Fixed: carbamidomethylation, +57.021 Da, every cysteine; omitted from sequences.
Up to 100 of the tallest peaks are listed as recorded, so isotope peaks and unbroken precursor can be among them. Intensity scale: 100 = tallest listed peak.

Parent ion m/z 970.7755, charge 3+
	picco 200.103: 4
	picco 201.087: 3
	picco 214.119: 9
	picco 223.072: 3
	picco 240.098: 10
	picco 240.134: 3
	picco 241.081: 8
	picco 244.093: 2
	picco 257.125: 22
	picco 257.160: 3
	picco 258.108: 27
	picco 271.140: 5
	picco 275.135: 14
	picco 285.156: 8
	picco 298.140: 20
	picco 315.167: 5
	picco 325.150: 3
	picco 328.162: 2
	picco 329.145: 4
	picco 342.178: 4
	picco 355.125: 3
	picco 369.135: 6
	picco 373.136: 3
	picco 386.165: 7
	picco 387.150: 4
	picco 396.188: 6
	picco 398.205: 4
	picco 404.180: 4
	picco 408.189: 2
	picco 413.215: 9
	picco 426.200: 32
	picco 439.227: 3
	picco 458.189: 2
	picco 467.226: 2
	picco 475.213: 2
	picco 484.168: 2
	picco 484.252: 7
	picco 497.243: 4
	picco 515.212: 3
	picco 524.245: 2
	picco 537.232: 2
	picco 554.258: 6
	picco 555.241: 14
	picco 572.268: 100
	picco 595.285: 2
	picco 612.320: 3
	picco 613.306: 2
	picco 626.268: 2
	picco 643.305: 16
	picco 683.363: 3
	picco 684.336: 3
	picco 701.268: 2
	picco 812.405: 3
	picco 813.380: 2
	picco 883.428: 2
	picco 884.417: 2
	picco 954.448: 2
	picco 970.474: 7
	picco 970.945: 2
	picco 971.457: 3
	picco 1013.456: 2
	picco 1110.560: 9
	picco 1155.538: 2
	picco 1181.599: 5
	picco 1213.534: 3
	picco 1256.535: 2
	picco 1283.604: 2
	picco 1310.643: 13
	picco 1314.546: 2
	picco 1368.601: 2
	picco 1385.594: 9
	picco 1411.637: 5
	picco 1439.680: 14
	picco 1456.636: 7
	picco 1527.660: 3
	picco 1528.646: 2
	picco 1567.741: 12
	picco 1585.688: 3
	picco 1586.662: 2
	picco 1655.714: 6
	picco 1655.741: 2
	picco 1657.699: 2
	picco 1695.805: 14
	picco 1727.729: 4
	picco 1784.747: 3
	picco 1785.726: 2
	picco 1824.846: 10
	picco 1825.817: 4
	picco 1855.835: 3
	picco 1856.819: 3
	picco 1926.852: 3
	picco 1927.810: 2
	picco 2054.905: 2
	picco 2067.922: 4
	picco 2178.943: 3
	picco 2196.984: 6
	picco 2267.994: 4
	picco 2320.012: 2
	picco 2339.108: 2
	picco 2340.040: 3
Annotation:
275.135  y2
404.180  y3
475.213  y4
572.268  y5
643.305  y6
214.119  b3
285.156  b4
413.215  b5
484.252  b6
612.320  b7
883.428  b10
1110.560  b12
1181.599  b13
1310.643  b14
1439.680  b15
1567.741  b16
1695.805  b17
1824.846  b18
2067.922  b21
2196.984  b22
2267.994  b23
257.125  y2-H2O
258.108  y2-NH3
386.165  y3-H2O
387.150  y3-NH3
458.189  y4-NH3
554.258  y5-H2O
555.241  y5-NH3
626.268  y6-NH3
1411.637  y28-NH3++
396.188  b5-NH3
467.226  b6-NH3
595.285  b7-NH3
2178.943  b22-H2O
257.160  a4
200.103  internal-AQ
201.087  internal-AE
240.134  internal-AAP
244.093  internal-EGG
271.140  internal-AAQ
298.140  internal-PAE
328.162  internal-QAQ
329.145  internal-QAE
342.178  internal-AAAQ
373.136  internal-EGGE
426.200  internal-PAEQ
515.212  internal-EEQQ
Leading candidate: AAAAQAQAEAARAEEQQEGGEEAAPAEQQ
Match confidence: 99%
Calculated monoisotopic mass: 2909.3023 Da | Precursor error: +0.8 ppm | Matched intensity: 73% | Cleavages seen: 20 of 28 | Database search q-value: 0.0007 | Organism: Verticillium dahliae

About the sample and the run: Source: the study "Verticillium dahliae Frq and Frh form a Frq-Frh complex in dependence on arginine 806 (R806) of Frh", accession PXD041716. Material from Verticillium dahliae JR2 was analysed. Conditions of this sample: strain: JR2; material: mycelium; medium: simulated xylem medium; time: 2 days; extract: GFP pull-down eluate. enzyme=trypsin. The instrument was Q Exactive HF. Where isotope peaks gave a fragment's charge, it was converted to its singly charged m/z.